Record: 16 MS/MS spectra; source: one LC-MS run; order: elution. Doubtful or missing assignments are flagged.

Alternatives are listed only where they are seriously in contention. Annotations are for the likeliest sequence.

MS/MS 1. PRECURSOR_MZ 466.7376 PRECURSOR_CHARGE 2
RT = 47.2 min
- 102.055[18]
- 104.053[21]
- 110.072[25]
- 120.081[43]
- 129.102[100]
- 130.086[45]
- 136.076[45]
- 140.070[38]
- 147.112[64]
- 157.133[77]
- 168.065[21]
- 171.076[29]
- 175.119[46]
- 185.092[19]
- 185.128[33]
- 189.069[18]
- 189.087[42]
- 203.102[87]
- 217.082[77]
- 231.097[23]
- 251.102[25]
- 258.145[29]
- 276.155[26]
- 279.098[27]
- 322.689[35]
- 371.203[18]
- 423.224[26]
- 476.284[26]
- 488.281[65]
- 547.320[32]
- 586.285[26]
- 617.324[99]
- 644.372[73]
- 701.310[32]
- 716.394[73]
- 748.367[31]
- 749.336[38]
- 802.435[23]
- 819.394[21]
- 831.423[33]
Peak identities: no assignments
Interpretation: none found

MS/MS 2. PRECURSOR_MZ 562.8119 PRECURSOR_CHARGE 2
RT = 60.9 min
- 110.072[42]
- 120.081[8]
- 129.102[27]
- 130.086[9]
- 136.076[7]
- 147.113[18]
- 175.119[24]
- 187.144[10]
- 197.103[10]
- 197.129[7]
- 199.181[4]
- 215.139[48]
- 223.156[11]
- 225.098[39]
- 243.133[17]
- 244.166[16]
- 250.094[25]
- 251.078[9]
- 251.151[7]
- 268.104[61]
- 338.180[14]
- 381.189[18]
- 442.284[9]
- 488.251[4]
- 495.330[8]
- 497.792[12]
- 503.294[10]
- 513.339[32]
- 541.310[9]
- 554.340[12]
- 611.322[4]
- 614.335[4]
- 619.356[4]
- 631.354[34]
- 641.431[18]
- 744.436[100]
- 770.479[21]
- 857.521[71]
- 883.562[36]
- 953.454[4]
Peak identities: y1 (175.119), y4 (503.294), y5 (631.354), y6 (744.436), y7 (857.521), y8++ (497.792), b2 (268.104), b3 (381.189), b2-H2O (250.094), int HI-CO (223.156), int HI (251.151), H immonium (110.072)
Interpretation: [Carbamyl]-SHIIQQSIR
Confidence: strong

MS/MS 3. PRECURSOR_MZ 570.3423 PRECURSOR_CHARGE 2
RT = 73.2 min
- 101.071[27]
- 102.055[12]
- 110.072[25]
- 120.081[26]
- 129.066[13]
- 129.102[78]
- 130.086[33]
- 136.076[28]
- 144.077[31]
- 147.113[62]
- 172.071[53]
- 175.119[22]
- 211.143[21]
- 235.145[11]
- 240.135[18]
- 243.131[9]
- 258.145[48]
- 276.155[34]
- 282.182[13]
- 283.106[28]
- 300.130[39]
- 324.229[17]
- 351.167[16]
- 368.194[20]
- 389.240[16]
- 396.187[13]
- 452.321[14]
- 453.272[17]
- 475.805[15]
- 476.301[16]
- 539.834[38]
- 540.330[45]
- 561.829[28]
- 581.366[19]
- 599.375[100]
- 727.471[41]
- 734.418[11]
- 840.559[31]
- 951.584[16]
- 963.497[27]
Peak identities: y1 (147.113), y2 (276.155), y3 (389.240), y5 (599.375), y6 (727.471), y7 (840.559), b1 (172.071), b2 (300.130), y1-H2O (129.102), y1-NH3 (130.086), y2-H2O (258.145), y5-H2O (581.366), y8-NH3 (951.584), y8-H2O++ (475.805), y8-NH3++ (476.301), b2-NH3 (283.106), b3-NH3 (396.187), b6-NH3 (734.418), a1 (144.077), p-NH3++ (561.829), int PL (211.143), int IE (243.131), int PLI (324.229), int LKPL (452.321), int PLIE (453.272), Q immonium (101.071), E immonium (102.055)
Interpretation: [Carbamyl]-QQLKPLIEK
Confidence: strong

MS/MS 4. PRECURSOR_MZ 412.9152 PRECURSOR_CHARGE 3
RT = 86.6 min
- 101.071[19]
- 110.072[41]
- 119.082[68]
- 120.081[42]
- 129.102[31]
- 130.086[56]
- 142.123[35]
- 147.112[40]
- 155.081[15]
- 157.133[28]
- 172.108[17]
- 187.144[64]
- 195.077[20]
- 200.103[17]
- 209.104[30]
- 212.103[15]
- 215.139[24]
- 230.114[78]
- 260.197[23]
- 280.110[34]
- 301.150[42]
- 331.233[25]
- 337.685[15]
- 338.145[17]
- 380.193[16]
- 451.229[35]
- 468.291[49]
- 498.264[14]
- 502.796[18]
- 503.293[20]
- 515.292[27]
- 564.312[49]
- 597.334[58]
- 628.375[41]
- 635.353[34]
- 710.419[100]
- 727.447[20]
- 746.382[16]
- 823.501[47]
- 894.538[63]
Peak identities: no assignments
Interpretation: none found

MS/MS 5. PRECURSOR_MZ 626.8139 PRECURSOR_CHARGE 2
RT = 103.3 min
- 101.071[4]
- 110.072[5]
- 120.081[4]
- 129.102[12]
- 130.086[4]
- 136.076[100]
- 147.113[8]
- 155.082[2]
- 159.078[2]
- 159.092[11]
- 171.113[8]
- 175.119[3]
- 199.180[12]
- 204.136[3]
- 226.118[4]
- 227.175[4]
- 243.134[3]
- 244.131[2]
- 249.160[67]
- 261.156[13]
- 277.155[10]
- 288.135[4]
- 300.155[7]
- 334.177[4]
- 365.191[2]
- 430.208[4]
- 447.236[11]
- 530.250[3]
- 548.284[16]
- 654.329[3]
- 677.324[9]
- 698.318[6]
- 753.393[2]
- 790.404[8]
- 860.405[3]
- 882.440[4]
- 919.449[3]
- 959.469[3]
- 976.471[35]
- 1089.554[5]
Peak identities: no assignments
Interpretation: not identified

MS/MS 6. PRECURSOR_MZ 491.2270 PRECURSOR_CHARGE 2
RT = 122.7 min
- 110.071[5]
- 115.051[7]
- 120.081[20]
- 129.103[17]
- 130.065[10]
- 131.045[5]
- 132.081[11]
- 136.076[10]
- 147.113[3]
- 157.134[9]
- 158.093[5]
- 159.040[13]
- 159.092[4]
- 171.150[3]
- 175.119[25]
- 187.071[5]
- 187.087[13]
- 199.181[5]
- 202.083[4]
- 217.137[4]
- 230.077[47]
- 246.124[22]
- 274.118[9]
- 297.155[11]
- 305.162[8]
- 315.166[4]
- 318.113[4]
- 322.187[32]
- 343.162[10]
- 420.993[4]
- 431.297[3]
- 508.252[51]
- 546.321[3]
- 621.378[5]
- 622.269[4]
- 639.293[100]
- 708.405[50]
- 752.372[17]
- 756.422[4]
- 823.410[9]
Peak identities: y1 (175.119), y2 (322.187), y4 (508.252), y5 (639.293), y6 (752.372), y7 (823.410), b1 (159.040), b2 (230.077), b3 (343.162), y1-NH3 (158.093), y2-NH3 (305.162), y5-NH3 (622.269), a1 (131.045), a2 (202.083), a3 (315.166), int GE (187.071), int MGE (318.113), F immonium (120.081)
Interpretation: [Carbamyl]-DAIMGEFR
Confidence: strong

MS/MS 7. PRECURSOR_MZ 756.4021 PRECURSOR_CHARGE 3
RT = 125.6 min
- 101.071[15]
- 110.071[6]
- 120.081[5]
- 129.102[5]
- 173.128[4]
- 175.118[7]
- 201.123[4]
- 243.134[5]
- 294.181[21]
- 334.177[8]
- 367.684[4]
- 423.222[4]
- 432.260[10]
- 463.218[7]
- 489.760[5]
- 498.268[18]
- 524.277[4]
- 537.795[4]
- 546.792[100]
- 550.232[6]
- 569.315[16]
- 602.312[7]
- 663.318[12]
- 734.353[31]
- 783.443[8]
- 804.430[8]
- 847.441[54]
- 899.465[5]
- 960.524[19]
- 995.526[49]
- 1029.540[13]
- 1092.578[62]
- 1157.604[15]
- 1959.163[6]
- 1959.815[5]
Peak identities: y1 (175.118), y4 (432.260), y5 (569.315), y7 (783.443), y9 (995.526), y9++ (498.268), y10 (1092.578), y10++ (546.792), b6 (550.232), b7 (663.318), b8 (734.353), b8++ (367.684), b9 (847.441), b10 (960.524), b11++ (524.277), y9-NH3++ (489.760), y10-H2O++ (537.795), y11-NH3++ (602.312), b11-H2O (1029.540), b12-H2O (1157.604), int LS-CO (173.128), int LS (201.123), Q immonium (101.071), H immonium (110.071)
Interpretation: [Carbamyl]-GGGPTHLAILSQPPDTIHGSLR
Confidence: moderate

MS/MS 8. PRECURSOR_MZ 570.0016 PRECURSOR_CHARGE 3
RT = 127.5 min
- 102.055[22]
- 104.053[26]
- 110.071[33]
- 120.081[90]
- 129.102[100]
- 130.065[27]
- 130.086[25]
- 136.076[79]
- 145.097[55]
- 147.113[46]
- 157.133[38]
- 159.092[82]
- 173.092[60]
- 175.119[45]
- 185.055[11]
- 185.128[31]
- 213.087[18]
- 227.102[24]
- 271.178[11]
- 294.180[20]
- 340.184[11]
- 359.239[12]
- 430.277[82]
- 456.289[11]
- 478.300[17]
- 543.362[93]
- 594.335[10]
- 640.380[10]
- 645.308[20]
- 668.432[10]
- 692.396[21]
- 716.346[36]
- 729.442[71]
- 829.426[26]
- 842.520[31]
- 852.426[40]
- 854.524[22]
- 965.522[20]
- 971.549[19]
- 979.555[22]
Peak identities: no assignments
Interpretation: unidentified

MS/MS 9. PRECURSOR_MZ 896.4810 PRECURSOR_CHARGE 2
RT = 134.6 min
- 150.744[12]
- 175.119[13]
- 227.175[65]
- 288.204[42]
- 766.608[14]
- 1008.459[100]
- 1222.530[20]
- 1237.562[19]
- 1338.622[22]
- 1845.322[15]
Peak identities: y1 (175.119), y2 (288.204), y8 (1008.459), y10 (1237.562), y11 (1338.622), b2 (227.175)
Interpretation: LLIITTQPYTEDDIR with an M+1 precursor
Confidence: strong

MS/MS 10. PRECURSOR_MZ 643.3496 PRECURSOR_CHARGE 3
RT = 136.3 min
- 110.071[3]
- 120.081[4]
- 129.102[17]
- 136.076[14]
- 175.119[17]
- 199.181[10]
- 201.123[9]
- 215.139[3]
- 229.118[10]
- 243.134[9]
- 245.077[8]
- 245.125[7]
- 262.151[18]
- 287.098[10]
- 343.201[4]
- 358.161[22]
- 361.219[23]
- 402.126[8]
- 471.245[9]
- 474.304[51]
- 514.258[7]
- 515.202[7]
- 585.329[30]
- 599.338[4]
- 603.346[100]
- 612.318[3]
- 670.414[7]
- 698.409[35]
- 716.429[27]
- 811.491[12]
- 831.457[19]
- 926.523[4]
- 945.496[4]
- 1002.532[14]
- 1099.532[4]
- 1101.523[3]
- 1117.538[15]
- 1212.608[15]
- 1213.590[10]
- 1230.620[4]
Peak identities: y1 (175.119), y2 (262.151), y3 (361.219), y4 (474.304), y5 (603.346), y6 (716.429), y7 (831.457), y8 (945.496), y9 (1002.532), y10 (1117.538), y11 (1230.620), b3 (343.201), b5 (599.338), b6 (698.409), b7 (811.491), b8 (926.523), b11 (1212.608), y2-NH3 (245.125), y5-H2O (585.329), y10-H2O (1099.532), y11-NH3 (1213.590), a6 (670.414), int LD-CO (201.123), int IE-CO (215.139), int LD (229.118), int IE (243.134), int DGN (287.098), int DIE (358.161), int DGND (402.126), int DE[Methyl]LV (471.245)
Interpretation: VKDE[Methyl]LVLDGNDIELVSR
Confidence: very weak
Next best: VKDE[Methyl]IVLDGNDIELVSR [very weak]; VKD[Methyl]ELVLDGNDIELVSR [very weak]

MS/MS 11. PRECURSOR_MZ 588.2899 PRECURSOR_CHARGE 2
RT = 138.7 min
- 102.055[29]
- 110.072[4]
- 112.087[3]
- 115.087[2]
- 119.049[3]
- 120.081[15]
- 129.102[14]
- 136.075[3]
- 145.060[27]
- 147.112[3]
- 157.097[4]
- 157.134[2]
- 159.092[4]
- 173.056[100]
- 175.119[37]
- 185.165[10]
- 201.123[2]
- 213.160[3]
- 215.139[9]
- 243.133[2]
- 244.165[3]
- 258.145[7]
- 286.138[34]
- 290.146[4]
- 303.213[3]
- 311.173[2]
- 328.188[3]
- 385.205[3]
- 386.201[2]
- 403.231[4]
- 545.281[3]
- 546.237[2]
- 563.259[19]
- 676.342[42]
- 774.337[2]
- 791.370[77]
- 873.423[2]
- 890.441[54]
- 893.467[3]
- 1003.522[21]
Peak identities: y1 (175.119), y2 (290.146), y3 (403.231), y4 (563.259), y5 (676.342), y6 (791.370), y7 (890.441), y8 (1003.522), b1 (173.056), b2 (286.138), b3 (385.205), y3-NH3 (386.201), y4-NH3 (546.237), y6-NH3 (774.337), a1 (145.060), a2 (258.145), int IV-CO (185.165), int IV (213.160), int IVD (328.188), E immonium (102.055), R-NH3 immonium (112.087)
Interpretation: [Carbamyl]-EIVDLC[Carbamidomethyl]LDR
Confidence: strong

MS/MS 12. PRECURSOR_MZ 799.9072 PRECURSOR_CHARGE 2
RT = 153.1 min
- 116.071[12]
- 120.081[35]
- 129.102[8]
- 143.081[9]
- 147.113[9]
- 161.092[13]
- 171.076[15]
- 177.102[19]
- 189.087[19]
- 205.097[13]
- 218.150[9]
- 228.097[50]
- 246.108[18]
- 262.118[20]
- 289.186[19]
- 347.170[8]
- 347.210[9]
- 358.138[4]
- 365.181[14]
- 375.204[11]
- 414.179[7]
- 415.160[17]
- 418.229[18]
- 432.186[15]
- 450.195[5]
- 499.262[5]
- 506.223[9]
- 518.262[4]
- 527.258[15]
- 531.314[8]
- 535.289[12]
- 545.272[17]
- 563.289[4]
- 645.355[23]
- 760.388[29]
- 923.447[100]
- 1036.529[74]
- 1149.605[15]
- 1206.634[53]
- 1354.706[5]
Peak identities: no assignments
Interpretation: unassigned

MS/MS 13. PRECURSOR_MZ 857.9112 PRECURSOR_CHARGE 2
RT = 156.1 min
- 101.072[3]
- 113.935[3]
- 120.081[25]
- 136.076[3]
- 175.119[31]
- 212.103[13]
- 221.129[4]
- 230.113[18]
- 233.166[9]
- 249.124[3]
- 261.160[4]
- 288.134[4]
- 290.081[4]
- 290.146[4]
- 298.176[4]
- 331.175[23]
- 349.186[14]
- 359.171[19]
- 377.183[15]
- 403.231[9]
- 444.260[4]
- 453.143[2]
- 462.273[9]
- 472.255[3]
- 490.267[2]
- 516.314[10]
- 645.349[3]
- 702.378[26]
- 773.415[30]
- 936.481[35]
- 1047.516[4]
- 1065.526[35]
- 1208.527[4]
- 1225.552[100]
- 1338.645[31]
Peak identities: y1 (175.119), y2 (290.146), y3 (403.231), y6 (702.378), y7 (773.415), y8 (936.481), y9 (1065.526), y10 (1225.552), y11 (1338.645), b3 (230.113), b4 (377.183), b5 (490.267), y9-H2O (1047.516), y10-NH3 (1208.527), b3-H2O (212.103), b4-H2O (359.171), b5-H2O (472.255), a2 (101.072), a4 (349.186), a5 (462.273), int TF-CO (221.129), int FI-CO (233.166), int TF (249.124), int FI (261.160), int C[Carbamidomethyl]E (290.081), int C[Carbamidomethyl]EY (453.143), F immonium (120.081), Y immonium (136.076)
Interpretation: AGTFIC[Carbamidomethyl]EYAGE[Methyl]VIDR
Confidence: weak

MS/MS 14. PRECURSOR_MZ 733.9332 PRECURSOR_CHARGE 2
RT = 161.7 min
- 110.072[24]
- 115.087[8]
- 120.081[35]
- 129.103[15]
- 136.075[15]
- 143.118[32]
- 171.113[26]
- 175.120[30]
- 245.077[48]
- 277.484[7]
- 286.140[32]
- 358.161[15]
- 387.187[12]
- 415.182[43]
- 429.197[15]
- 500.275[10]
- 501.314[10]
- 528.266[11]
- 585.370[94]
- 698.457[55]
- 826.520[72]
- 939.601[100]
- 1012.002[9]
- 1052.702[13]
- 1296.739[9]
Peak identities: no assignments
Interpretation: no reliable match

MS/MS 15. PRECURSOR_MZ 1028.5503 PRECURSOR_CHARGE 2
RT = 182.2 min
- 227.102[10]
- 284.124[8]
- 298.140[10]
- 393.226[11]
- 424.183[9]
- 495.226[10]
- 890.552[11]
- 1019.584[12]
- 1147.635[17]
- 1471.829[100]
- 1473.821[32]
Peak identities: y3 (393.226), y8 (890.552), y9 (1019.584), y10 (1147.635), y13 (1471.829), b6-H2O (495.226), int PE (227.102), int GPE (284.124), int PEA (298.140)
Interpretation: AASGPEAPNLQESALLIFAR with an M+1 precursor
Confidence: strong

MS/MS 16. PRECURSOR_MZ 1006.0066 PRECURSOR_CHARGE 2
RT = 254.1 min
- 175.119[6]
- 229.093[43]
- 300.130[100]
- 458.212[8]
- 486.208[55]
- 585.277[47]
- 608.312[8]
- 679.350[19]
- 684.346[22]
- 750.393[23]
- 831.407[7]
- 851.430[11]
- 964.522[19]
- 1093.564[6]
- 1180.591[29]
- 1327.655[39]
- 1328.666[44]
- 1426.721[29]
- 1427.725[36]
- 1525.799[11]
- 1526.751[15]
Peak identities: y1 (175.119), y5 (608.312), y6 (679.350), y7 (750.393), y8 (851.430), y9 (964.522), y10 (1093.564), y11 (1180.591), y12 (1327.655), y13 (1426.721), y14 (1525.799), b2 (229.093), b3 (300.130), b4 (486.208), b5 (585.277), b6 (684.346), b7 (831.407), a4 (458.212), y12 M+1 (1328.666), y13 M+1 (1427.725)
Interpretation: [Carbamyl]-GQAWVVFSEITAATNAFR
Confidence: strong

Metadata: The peptides result from digestion with trypsin. Instrument for these spectra: Q Exactive.